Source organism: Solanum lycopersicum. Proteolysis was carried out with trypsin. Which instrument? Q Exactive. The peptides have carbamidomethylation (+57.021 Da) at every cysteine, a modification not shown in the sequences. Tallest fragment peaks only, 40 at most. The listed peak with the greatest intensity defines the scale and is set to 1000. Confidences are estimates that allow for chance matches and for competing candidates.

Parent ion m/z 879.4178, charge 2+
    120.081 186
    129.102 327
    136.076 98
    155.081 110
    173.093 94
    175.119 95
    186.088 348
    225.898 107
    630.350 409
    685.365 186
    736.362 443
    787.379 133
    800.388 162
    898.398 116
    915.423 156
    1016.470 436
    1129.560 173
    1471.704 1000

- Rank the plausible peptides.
  * NATPGSTLTDDYFLSR 0.99

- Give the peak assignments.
  y1 = 175.119; y5 = 685.365; y6 = 800.388; y7 = 915.423; y8 = 1016.470; y9 = 1129.560; y13 = 1471.704; y13^2 = 736.362; b2 = 186.088; y7-NH3 = 898.398; internal PG = 155.081; internal AT = 173.093; imm(F) = 120.081; imm(Y) = 136.076

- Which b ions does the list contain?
  b2.